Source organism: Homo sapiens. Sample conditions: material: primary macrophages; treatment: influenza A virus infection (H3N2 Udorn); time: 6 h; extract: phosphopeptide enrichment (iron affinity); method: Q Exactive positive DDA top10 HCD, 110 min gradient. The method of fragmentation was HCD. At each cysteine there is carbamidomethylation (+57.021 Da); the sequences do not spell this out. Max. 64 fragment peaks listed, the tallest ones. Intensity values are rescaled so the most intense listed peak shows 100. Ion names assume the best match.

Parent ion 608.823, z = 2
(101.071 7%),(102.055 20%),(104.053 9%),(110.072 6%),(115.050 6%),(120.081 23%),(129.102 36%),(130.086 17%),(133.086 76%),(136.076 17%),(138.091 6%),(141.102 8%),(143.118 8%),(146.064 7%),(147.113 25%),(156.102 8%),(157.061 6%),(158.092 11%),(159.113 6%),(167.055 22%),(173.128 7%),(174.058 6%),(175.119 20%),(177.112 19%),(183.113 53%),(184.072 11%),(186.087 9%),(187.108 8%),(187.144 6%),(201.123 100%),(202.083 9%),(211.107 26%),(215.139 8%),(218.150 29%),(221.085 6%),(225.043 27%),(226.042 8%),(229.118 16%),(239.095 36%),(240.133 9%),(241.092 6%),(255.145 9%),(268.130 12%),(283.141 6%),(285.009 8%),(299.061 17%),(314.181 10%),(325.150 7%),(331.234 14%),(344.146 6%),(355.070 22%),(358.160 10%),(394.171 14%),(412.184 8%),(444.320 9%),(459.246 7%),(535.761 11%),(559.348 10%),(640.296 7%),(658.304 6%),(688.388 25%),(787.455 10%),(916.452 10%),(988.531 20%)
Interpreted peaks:
ion	m/z
y1	147.113
y2	218.150
y3	331.234
y4	444.320
y5	559.348
y6	688.388
y7	787.455
y10	988.531
b2	229.118
b7	658.304
y1-H2O	129.102
y1-NH3	130.086
b2-H2O	211.107
b3-H2O	268.130
b4-H2O	325.150
b5-H2O	412.184
b7-H2O	640.296
a1	102.055
a2	201.123
internal GGS-H2O	184.072
internal GGS	202.083
internal VED	344.146
internal EDL	358.160
Matches: {"EVGGSVEDLIAK": 0.99}
Matched intensity: 43% | Bond coverage: 8 of 11 | Source protein: Cathepsin D (CTSD, P07339) | Position in protein: 38-49 | Organism: Homo sapiens | Residues whose order the peaks leave open: E1-V2, G3-S5